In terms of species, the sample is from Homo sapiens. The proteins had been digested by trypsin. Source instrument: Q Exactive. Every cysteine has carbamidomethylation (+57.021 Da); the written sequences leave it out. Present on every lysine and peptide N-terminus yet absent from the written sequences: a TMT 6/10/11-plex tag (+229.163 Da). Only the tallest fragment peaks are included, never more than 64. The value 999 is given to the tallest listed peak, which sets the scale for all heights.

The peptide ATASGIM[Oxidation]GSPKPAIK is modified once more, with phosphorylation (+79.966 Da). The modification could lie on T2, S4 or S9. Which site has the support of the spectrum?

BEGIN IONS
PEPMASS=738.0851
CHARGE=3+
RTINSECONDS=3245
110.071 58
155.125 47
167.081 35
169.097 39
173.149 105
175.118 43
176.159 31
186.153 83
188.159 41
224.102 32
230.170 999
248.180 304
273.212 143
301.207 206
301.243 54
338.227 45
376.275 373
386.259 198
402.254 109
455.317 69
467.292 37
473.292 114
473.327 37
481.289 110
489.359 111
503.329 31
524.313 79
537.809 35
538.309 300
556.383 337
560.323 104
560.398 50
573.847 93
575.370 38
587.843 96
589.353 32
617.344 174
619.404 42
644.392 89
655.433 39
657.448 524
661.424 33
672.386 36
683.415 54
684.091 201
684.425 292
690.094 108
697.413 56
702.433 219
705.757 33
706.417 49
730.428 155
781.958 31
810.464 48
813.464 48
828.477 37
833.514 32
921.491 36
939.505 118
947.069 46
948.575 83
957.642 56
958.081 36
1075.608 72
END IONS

The peptide is ATASGIM[Oxidation]GS[Phospho]PKPAIK, with the modification on S9. b4 at 560.323, b5 at 617.344 and b6 at 730.428 can be matched with the modification on S9, but not with it on S4. Ion(s) b3 at 473.292, b5 at 617.344 and b6 at 730.428: match for S9, no match for T2.

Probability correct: 99%
Annotated peaks:
  376.28 y1
  489.36 y2
  560.40 y3
  657.45 y4
  556.38 y6 2+
  301.21 b1
  402.25 b2
  473.29 b3
  560.32 b4
  617.34 b5
  730.43 b6
  619.40 y8-H3PO4 2+
  813.46 b13-H3PO4 2+
  273.21 a1
  589.35 a5
  702.43 a6
  230.17 intact tag